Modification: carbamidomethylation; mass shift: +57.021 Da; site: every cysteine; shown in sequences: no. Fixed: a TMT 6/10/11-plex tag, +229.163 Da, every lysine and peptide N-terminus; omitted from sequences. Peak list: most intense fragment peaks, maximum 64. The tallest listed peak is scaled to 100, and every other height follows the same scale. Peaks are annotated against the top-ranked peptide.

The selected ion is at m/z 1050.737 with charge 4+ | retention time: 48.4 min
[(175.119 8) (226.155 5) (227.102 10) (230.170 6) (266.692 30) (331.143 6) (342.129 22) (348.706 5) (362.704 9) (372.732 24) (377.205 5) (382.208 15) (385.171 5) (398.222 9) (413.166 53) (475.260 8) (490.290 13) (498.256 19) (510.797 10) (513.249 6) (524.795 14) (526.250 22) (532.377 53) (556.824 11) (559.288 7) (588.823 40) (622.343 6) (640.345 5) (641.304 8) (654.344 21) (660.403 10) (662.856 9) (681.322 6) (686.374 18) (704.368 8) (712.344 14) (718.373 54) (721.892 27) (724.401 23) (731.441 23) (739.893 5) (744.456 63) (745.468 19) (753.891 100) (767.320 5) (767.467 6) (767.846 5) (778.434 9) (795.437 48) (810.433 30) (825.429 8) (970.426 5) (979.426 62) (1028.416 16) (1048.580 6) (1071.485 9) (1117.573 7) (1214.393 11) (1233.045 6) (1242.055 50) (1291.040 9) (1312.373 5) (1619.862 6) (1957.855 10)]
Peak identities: y1 (175.119), y2 (532.377), y2^2+ (266.692), y4 (744.456), y4^2+ (372.732), y7 (1117.573), y7^2+ (559.288), y9^2+ (681.322), y15^2+ (1028.416), y20^2+ (1291.040), b1 (377.205), b2 (490.290), b4 (724.401), b4^2+ (362.704), b5 (795.437), b5^2+ (398.222), b7^2+ (475.260), b8 (1048.580), b8^2+ (524.795), b9^2+ (588.823), b10^2+ (654.344), b11^2+ (718.373), b12^2+ (753.891), b13 (1619.862), b13^2+ (810.433), y15-H3PO4 (1957.855), y15-H3PO4^2+ (979.426), y17-H3PO4^2+ (1071.485), y20-H3PO4^2+ (1242.055), b4-CH4SO (660.403), b5-CH4SO (731.441), int. PE (227.102), int. MQA (331.143), int. PED (342.129), int. PGVQ (382.208), int. PEDA (413.166), int. PGVQM (513.249), int. PEDAI (526.250), int. PGVQMQ (641.304), tag ion (230.170)
Best hit: M[Oxidation]LPHAPGVQMQAIPEDAIPEES[Phospho]GDEDEEDPDKR, probability 99%
Theoretical neutral mass: 4198.9118 Da
Bond coverage: 17 of 32
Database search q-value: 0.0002
Protein match: Histone deacetylase 1 (Hdac1, O09106)
Protein positions: 372-404
Order not fixed by the main ion series: P3-H4, P6-G7, P14-I18, P19-D24, E25-D26, E27-D29, P30-D31

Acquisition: The sample comes from Mus musculus. Sample conditions: material: liver; extract: phosphopeptides (IMAC enrichment). enzyme=trypsin. Precursors were fragmented using HCD; instrument: Q Exactive Plus.